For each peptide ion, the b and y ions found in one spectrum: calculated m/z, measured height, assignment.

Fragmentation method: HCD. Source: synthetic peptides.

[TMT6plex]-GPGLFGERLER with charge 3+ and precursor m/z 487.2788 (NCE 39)
175.119 [760] = y_1
304.162 [80] = y_2
351.698 [30] = y_5++
380.209 [30] = y_6++
417.246 [210] = y_3
441.266 [990] = b_3
453.743 [70] = y_7++
510.285 [30] = y_8++
522.295 [180] = b_8++
538.796 [30] = y_9++
554.350 [1000] = b_4
573.347 [30] = y_4
587.322 [350] = y_10++
643.359 [400] = b_10++
701.418 [110] = b_5
758.440 [60] = b_6
759.411 [50] = y_6
887.482 [40] = b_7
906.479 [20] = y_7

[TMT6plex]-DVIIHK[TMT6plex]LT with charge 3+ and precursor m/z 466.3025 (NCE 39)
120.066 [10] = y_1
233.150 [30] = y_2
295.707 [100] = y_3++
345.197 [380] = b_1
364.237 [130] = y_4++
404.250 [180] = b_5++
420.779 [10] = y_5++
444.266 [900] = b_2
557.350 [1000] = b_3
582.879 [20] = b_6++
590.407 [250] = y_3
670.434 [560] = b_4
727.466 [100] = y_4
807.493 [10] = b_5
840.550 [20] = y_5

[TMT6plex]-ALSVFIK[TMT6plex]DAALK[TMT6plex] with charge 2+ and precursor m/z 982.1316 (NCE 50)
301.207 [1000] = b_1
376.276 [240] = y_1
414.291 [640] = b_2
489.360 [100] = y_2
501.323 [970] = b_3
560.397 [50] = y_3
600.392 [380] = b_4
631.434 [100] = y_4
666.918 [20] = b_8++
746.461 [50] = y_5
747.460 [230] = b_5
860.544 [30] = b_6
1217.802 [10] = b_7
1332.829 [40] = b_8